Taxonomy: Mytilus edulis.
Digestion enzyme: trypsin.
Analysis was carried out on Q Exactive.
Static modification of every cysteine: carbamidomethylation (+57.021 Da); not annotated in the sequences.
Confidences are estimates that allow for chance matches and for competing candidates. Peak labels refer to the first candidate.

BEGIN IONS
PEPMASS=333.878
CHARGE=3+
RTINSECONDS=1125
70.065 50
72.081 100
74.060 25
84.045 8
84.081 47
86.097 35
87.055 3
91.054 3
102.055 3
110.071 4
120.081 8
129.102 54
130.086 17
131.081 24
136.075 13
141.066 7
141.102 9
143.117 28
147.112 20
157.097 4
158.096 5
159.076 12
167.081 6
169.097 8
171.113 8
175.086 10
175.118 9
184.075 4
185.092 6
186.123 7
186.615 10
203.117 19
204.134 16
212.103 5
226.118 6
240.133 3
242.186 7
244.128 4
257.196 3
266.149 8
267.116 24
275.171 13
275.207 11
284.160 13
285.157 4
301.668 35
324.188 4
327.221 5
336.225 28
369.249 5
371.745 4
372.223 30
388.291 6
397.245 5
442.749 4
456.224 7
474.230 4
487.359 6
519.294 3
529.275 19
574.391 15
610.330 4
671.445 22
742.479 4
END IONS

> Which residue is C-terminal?
Lysine, K.

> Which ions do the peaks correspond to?
147.112 is y1 | 74.060 is y1^2 | 275.207 is y2 | 388.291 is y3 | 487.359 is y4 | 574.391 is y5 | 671.445 is y6 | 336.225 is y6^2 | 742.479 is y7 | 371.745 is y7^2 | 171.113 is b2 | 129.102 is y1-H2O | 130.086 is y1-NH3 | 257.196 is y2-H2O | 327.221 is y6-H2O^2 | 240.133 is b3-H2O | 143.117 is a2 | 131.081 is internal AS-CO | 141.066 is internal AS-H2O | 141.102 is internal AP-CO | 157.097 is internal PS-CO | 159.076 is internal AS | 167.081 is internal PS-H2O | 169.097 is internal AP | 185.092 is internal PS | 242.186 is internal IK | 266.149 is internal PSV-H2O | 284.160 is internal PSV | 397.245 is internal PSVI | 70.065 is imm(P) | 72.081 is imm(V) | 84.081 is imm(K-NH3) | 86.097 is imm(L/I)

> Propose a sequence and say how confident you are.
{"VASAPSVIKK": "99%"}

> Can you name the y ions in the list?
y1, y2, y3, y4, y5, y6 and y7.